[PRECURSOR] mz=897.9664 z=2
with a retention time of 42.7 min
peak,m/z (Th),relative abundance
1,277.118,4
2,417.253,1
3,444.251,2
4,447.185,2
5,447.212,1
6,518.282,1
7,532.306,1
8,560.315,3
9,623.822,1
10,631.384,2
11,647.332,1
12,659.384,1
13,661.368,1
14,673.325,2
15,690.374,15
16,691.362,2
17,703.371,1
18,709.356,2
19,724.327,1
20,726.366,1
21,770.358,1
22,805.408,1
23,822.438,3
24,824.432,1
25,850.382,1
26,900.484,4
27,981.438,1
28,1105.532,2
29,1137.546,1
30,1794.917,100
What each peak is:
690.374 y5
805.408 y6 +D
703.371 y12^2
824.432 y14^2 +EI
277.118 b2 +FE
560.315 b5 +ILG
659.384 b6 +V
822.438 b7 +Y
631.384 a6
Candidate sequences: {"FEILGVYPADPFRDR": "99%"}
PTMs: none
Formula: C84H123N21O23
Precursor error: +4.6 ppm
Share of listed intensity explained: 20%
Backbone bonds with an ion: 8 of 14
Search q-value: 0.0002
Protein's organism: Caulobacter vibrioides
Observed mass: 1793.918 Da
Stretches of unproven order: L4-G5, P8-A9, P11-R15

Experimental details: The biological source of the sample is Caulobacter vibrioides NA1000. Sample details: strain: NA1000; material: whole cells. Enzymatic digestion was performed using trypsin. The instrument in this experiment was timsTOF Pro.